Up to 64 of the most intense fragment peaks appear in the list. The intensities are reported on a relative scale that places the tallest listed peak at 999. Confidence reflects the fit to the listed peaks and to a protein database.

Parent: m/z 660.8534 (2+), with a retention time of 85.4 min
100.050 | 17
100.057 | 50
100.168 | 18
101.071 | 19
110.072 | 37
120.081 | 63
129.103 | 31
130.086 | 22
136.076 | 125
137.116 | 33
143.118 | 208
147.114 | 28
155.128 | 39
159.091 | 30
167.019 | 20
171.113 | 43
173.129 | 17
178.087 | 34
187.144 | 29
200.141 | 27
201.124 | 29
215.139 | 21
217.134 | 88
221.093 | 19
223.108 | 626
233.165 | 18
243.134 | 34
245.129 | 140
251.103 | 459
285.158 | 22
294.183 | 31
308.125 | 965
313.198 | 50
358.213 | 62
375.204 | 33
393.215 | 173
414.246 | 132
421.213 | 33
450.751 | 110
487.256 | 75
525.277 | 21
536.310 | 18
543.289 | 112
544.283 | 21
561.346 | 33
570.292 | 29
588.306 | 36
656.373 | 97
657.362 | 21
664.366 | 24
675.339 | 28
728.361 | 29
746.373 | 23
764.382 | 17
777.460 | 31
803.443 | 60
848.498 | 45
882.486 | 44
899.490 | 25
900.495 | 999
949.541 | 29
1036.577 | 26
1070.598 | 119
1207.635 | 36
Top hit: SYGIPFIETSAK(+8.01), probability 99%
PTMs: a heavy SILAC label on K12 | Calculated mass: 1319.6853 Da | Matched intensity: 85% | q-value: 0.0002 | Precursor neutral mass: 1319.692 Da | Order taken from the database: S1-Y2, S10-A11
Peak assignments: 155.13: y1, 313.20: y3, 414.25: y4, 543.29: y5, 656.37: y6, 803.44: y7, 900.50: y8, 450.75: y8²⁺, 1070.60: y10, 251.10: b2, 308.13: b3, 421.21: b4, 137.12: y1-H2O, 525.28: y5-H2O, 393.22: y7-H2O²⁺, 882.49: y8-H2O, 223.11: a2, 143.12: int. GI-CO, 171.11: int. GI, 215.14: int. IE-CO, 217.13: int. PF-CO, 221.09: int. YG, 243.13: int. IE, 245.13: int. PF, 358.21: int. IPF, 487.26: int. PFIE, 588.31: int. PFIET, 675.34: int. PFIETS, 120.08: imm F, 136.08: imm Y

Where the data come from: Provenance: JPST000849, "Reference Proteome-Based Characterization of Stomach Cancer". The specimen is from Homo sapiens. Recorded for this sample: strain: SNU-16; material: cells; health: stomach cancer; fraction: fraction 6. The peptides come from proteins digested with trypsin. Instrument = Q Exactive; fragmentation = HCD.